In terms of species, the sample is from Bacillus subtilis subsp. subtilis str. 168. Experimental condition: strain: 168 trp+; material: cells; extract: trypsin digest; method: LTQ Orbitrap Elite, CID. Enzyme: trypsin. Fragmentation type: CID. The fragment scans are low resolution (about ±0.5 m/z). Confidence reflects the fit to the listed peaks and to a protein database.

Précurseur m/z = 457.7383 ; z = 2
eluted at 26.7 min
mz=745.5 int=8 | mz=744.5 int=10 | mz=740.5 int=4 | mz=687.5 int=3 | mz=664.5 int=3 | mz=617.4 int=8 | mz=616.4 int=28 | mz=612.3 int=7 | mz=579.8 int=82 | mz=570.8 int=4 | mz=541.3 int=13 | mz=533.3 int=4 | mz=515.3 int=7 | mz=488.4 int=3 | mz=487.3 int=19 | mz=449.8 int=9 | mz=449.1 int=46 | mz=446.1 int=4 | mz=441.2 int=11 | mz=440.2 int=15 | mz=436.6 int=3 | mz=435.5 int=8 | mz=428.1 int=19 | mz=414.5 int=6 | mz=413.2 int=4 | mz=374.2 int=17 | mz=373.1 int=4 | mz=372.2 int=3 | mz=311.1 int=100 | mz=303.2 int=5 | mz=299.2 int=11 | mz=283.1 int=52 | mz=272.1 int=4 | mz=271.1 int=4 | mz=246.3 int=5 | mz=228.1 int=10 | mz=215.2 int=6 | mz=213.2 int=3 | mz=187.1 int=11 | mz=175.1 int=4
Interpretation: (+26.02)-SGGAELAQR
Conf.: good
Runners-up: none close
PTMs: an acetaldehyde adduct on the N-terminus | Calculated monoisotopic mass: 913.4617 Da | Precursor error: +0.3 ppm | Bond coverage: 7 of 8 | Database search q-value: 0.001 | Source protein: Vegetative protein 296 (sufC, P80866) | Observed mass: 913.462 Da
Annotation:
mz=745.5 int=8 (none) | mz=744.5 int=10 (y7) | mz=740.5 int=4 (b8) | mz=687.5 int=3 (y6) | mz=664.5 int=3 (none) | mz=617.4 int=8 (y5 13C) | mz=616.4 int=28 (y5) | mz=612.3 int=7 (b7) | mz=579.8 int=82 (none) | mz=570.8 int=4 (none) | mz=541.3 int=13 (b6) | mz=533.3 int=4 (none) | mz=515.3 int=7 (none) | mz=488.4 int=3 (y4 13C) | mz=487.3 int=19 (y4) | mz=449.8 int=9 (none) | mz=449.1 int=46 (precursor-H2O++) | mz=446.1 int=4 (none) | mz=441.2 int=11 (none) | mz=440.2 int=15 (none) | mz=436.6 int=3 (none) | mz=435.5 int=8 (none) | mz=428.1 int=19 (b5) | mz=414.5 int=6 (none) | mz=413.2 int=4 (none) | mz=374.2 int=17 (y3) | mz=373.1 int=4 (none) | mz=372.2 int=3 (none) | mz=311.1 int=100 (none) | mz=303.2 int=5 (y2) | mz=299.2 int=11 (b4) | mz=283.1 int=52 (none) | mz=272.1 int=4 (none) | mz=271.1 int=4 (none) | mz=246.3 int=5 (none) | mz=228.1 int=10 (b3) | mz=215.2 int=6 (none) | mz=213.2 int=3 (none) | mz=187.1 int=11 (none) | mz=175.1 int=4 (y1)